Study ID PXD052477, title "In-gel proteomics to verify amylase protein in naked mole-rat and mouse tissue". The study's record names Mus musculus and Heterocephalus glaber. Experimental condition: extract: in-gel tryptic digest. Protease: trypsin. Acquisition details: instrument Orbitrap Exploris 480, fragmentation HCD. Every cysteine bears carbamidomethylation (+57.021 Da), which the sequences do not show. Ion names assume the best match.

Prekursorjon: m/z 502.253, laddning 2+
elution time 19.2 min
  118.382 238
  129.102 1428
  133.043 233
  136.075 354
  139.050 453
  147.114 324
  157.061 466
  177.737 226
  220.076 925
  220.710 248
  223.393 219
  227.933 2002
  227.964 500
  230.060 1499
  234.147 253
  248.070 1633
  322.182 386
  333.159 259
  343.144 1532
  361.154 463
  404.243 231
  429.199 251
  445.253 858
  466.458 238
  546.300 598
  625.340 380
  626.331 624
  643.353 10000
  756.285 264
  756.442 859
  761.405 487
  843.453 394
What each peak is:
  147.114 y1 +K
  546.300 y5
  643.353 y6 +P
  322.182 y6^2
  756.442 y7 +L
  843.453 y8 +S
  248.070 b2 +CS
  361.154 b3 +L
  429.199 b8^2
  129.102 y1-H2O
  625.340 y6-H2O
  626.331 y6-NH3
  230.060 b2-H2O
  343.144 b3-H2O
  133.043 a1
  220.076 a2
  333.159 a3
Hits:
1) CSLPGARDK (75%)
2) CSIPTAQAR (10%)
The fragments do not clearly separate these candidates.